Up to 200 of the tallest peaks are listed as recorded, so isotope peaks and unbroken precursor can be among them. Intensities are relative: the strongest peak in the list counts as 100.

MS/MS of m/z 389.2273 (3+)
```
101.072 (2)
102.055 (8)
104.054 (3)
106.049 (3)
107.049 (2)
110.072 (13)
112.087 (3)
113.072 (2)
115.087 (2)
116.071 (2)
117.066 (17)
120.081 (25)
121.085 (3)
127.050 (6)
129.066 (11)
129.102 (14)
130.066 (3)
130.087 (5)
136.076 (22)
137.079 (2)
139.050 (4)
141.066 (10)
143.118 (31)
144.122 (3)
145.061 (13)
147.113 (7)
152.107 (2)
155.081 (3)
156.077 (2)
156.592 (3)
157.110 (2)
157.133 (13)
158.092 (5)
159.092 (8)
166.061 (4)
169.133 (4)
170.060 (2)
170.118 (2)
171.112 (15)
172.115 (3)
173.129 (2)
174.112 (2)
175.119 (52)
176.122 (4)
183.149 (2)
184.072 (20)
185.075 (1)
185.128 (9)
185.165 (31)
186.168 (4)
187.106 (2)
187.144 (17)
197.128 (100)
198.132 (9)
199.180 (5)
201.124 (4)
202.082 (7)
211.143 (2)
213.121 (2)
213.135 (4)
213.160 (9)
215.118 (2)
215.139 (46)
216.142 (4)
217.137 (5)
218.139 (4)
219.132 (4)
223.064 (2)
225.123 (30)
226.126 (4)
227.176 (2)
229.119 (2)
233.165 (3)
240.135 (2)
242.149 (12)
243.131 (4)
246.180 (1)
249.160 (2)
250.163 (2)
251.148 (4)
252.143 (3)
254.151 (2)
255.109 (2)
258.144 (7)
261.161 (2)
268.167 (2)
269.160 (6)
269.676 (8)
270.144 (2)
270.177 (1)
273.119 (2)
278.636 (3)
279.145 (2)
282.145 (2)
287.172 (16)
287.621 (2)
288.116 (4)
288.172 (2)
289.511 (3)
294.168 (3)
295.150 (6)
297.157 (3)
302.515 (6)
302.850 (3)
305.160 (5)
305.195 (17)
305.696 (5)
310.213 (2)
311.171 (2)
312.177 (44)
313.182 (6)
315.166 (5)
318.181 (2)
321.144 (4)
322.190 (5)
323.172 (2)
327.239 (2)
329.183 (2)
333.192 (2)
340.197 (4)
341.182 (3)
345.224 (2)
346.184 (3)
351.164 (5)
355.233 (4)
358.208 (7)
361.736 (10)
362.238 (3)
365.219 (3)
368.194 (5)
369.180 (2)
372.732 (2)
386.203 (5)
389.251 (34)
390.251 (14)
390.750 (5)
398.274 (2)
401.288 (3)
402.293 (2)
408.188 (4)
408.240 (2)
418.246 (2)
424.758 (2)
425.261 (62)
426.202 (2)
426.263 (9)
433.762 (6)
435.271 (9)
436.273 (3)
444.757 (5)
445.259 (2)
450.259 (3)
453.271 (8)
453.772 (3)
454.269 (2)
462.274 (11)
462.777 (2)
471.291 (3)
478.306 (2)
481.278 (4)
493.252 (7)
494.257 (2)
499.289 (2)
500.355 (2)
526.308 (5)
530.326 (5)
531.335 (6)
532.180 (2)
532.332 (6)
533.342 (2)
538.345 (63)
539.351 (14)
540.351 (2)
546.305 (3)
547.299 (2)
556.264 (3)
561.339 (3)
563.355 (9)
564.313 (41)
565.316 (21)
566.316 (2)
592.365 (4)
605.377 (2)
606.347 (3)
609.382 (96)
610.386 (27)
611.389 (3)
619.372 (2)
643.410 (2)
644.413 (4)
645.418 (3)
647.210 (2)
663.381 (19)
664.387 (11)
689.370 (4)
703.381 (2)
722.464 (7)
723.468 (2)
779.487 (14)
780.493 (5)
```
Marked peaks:
y1 +R 175.119
y2 +H 312.177
y2++ 156.592
y3 +I 425.261
y3++ 213.135
y4 +L 538.345
y4++ 269.676
y5 +A 609.382
y5++ 305.195
y6 +L 722.464
y6++ 361.736
y7 +G 779.487
y8++ +S 433.762
y8+++ 289.511
y9++ +G 462.274
b2 +EL 243.131
y1-H2O 157.110
y1-NH3 158.092
y2-H2O 294.168
y2-NH3 295.150
y4-NH3++ 261.161
y8-H2O++ 424.758
y9-H2O++ 453.271
b2-H2O 225.123
b3-H2O 282.145
b4-H2O 369.180
b5-H2O 426.202
a1 102.055
a2 215.139
int(GS-CO) 117.066
int(GS-H2O) 127.050
int(LG-CO) 143.118
int(GS) 145.061
int(LA-CO) 157.133
int(LG) 171.112
int(GSG-H2O) 184.072
int(LA) 185.128
int(LI-CO) 199.180
int(GSG) 202.082
int(LI) 227.176
int(LGS-H2O) 240.135
int(GLA) 242.149
int(IH) 251.148
int(LGS) 258.144
int(LGSG) 315.166
int(SGLA) 329.183
int(GLAL) 355.233
int(ALIH) 435.271
H immonium 110.072
R-NH3 immonium 112.087
int(LG-CO) isotope 144.122
int(LG) isotope 172.115
y1 isotope 176.122
int(GSG-H2O) isotope 185.075
a2 isotope 216.142
b2-H2O isotope 226.126
y4++ isotope 270.177
y5++ isotope 305.696
y2 isotope 313.182
y6++ isotope 362.238
y3 isotope 426.263
int(ALIH) isotope 436.273
y9-H2O++ isotope 453.772
y9++ isotope 462.777
y4 isotope 539.351
y4 2nd isotope 540.351
y5 isotope 610.386
y5 2nd isotope 611.389
y6 isotope 723.468
y7 isotope 780.493
Ranked matches:
- ELGSGLALIHR, probability 0.99
Modifications: none | Error: -1.2 ppm | Matched intensity: 52% | Backbone bonds with an ion: 9 of 10 | Protein match: Receptor tyrosine-protein kinase erbB-2 (Erbb2, P70424) | Protein positions: 461-471 | Organism: Mus musculus | Precursor neutral mass: 1164.660 Da

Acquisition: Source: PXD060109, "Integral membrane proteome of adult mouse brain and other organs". The biological source of the sample is Mus musculus. Membrane preparations extracted with 100 mM Na2CO3 pH 11, pellets solubilized in ComplexioLyte91, short SDS-PAGE, in-gel tryptic digestion; nanoLC C18 reversed-phase, LTQ Orbitrap XL (also Q Exactive HF-X), label-free quantification. Sample conditions: genotype: wild type; material: intestine; extract: integral membrane fraction (carbonate-extracted); time: adult. Proteins were cut into peptides with trypsin.